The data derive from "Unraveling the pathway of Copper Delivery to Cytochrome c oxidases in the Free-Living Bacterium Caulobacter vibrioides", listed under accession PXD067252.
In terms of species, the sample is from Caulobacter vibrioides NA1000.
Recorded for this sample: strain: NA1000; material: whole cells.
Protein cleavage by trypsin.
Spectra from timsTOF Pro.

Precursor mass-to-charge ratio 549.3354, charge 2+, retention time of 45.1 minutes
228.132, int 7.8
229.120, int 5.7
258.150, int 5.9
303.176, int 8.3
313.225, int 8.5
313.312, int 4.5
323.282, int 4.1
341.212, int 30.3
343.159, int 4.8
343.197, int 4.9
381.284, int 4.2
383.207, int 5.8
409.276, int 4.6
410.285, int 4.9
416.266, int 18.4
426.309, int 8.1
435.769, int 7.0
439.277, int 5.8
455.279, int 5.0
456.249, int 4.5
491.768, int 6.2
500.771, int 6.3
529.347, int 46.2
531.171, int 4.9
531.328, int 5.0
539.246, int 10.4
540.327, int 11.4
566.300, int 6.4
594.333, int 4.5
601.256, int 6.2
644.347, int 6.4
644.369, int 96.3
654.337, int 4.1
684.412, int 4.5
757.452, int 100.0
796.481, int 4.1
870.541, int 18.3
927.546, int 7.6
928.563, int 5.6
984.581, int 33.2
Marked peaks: [(303.176, "y2 +QR"), (416.266, "y3 +L"), (529.347, "y4 +L"), (644.369, "y5 +D"), (757.452, "y6 +L"), (870.541, "y7 +L"), (435.769, "y7++"), (927.546, "y8 +G"), (984.581, "y9 +G"), (228.132, "b3 +LGG"), (341.212, "b4 +L"), (455.279, "y8-H2O++"), (540.327, "parent-H2O++")]
Best hit: LGGLLDLLQR [very strong]
Mods: none
Precursor error: -3.8 ppm
Bond coverage: 8 of 9
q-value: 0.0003
Protein match: FkbM methyltransferase family protein (CCNA_01165, A0A0H3C7G3)
Position in protein: 664-673
Neutral mass: 1096.656 Da